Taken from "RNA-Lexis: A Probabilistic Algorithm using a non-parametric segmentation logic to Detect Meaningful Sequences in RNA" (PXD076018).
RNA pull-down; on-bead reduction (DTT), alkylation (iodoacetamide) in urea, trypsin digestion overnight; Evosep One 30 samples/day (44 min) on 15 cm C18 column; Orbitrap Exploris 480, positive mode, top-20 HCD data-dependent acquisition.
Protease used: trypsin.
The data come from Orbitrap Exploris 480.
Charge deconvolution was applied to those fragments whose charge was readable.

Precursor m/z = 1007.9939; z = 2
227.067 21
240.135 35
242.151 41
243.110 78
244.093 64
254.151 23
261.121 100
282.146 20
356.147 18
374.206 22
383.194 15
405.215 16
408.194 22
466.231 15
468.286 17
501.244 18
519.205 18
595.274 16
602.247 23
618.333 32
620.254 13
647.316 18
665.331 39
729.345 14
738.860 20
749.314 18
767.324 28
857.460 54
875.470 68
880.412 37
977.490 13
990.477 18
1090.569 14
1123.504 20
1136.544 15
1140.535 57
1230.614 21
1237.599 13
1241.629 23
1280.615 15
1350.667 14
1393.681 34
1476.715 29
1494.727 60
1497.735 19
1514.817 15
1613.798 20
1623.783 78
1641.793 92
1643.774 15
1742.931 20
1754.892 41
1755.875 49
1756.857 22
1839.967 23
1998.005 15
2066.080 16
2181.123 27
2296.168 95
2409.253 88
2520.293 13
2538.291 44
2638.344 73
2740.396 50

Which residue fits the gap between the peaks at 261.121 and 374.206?
The gap equals 113.085 and corresponds to leucine or isoleucine (L/I), which has a residue mass of 113.084.

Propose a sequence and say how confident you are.
EKPYFPIPEEYTFIQN
Assignment confidence: 99%
Also possible: -

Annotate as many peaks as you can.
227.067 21 ?
240.135 35 b2-H2O
242.151 41 int IQ
243.110 78 y2-H2O
244.093 64 y2-NH3
254.151 23 ?
261.121 100 y2
282.146 20 ?
356.147 18 int PEE
374.206 22 y3
383.194 15 ?
405.215 16 ?
408.194 22 int PYF
466.231 15 ?
468.286 17 ?
501.244 18 ?
519.205 18 ?
595.274 16 ?
602.247 23 ?
618.333 32 int PYFPI
620.254 13 ?
647.316 18 ?
665.331 39 b5
729.345 14 int PIPEEY
738.860 20 b12-H2O^2+
749.314 18 ?
767.324 28 int PEEYTF
857.460 54 b7-H2O
875.470 68 b7
880.412 37 ?
977.490 13 ?
990.477 18 ?
1090.569 14 ?
1123.504 20 y9-NH3
1136.544 15 ?
1140.535 57 y9
1230.614 21 b10
1237.599 13 ?
1241.629 23 ?
1280.615 15 ?
1350.667 14 y11
1393.681 34 b11
1476.715 29 b12-H2O
1494.727 60 b12
1497.735 19 y12
1514.817 15 ?
1613.798 20 a13
1623.783 78 b13-H2O
1641.793 92 b13
1643.774 15 y13-NH3
1742.931 20 ?
1754.892 41 b14
1755.875 49 ?
1756.857 22 ?
1839.967 23 ?
1998.005 15 ?
2066.080 16 ?
2181.123 27 ?
2296.168 95 ?
2409.253 88 ?
2520.293 13 ?
2538.291 44 ?
2638.344 73 ?
2740.396 50 ?